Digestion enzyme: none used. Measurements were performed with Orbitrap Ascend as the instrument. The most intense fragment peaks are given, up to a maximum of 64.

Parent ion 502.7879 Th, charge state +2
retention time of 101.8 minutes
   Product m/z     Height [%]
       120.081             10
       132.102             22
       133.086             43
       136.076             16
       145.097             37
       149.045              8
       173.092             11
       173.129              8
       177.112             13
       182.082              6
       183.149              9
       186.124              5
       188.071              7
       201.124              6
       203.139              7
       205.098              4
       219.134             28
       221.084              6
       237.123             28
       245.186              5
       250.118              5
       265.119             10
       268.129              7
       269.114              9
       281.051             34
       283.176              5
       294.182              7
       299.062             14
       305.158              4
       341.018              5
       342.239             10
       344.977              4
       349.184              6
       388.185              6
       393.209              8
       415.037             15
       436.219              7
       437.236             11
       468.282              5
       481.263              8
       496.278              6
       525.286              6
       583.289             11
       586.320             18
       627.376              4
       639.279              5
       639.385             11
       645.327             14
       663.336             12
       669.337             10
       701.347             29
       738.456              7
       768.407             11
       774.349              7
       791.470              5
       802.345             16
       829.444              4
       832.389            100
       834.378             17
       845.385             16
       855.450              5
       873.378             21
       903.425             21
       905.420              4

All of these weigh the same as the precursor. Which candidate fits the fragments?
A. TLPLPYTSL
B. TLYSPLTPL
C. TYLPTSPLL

C fits best.

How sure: almost certain, 99%
Peak assignments: 132.102 -> y1; 136.076 -> immonium Y; 237.123 -> a2; 245.186 -> y2; 265.119 -> b2; 342.239 -> y3; 627.376 -> y6; 645.327 -> b6-H2O; 663.336 -> b6